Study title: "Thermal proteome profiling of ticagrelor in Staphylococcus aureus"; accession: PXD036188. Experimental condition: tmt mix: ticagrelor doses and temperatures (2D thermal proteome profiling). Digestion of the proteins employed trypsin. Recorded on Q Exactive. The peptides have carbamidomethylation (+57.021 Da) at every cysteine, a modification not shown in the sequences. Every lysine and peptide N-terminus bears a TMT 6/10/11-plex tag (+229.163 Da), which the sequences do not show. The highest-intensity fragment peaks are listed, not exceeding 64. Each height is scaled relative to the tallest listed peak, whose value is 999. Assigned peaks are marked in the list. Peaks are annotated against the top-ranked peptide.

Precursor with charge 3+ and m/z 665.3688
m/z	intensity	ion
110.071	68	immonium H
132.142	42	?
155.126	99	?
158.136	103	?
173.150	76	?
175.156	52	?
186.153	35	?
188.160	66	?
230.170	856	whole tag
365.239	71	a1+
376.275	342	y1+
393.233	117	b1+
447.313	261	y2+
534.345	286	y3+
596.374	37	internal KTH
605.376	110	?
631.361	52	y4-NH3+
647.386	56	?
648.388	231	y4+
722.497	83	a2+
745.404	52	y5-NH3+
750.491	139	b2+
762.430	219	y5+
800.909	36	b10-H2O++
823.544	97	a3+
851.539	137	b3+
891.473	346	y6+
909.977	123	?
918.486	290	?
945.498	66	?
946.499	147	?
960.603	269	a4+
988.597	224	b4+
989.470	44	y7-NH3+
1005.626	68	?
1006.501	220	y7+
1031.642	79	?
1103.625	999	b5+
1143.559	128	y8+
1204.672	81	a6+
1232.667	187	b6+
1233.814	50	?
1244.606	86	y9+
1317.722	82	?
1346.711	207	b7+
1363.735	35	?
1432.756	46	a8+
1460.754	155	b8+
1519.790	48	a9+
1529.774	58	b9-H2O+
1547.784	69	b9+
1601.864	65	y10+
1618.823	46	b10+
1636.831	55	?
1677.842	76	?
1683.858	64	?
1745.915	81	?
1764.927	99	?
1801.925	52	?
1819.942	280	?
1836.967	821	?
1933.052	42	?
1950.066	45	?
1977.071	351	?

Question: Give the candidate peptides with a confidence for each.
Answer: YKTHDENNSAK - confident, 99%

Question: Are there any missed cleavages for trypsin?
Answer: 1 (after K2).

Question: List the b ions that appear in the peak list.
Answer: b1, b2, b3, b4, b5, b6, b7, b8, b9 and b10.

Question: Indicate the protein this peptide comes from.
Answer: Small ribosomal subunit protein uS17 (rpsQ, Q99S30), residues 46 to 56.

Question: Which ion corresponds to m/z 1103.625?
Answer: m/z 1103.625 is due to b5+, that is, the first 5 residues (YKTHD), charge 1+.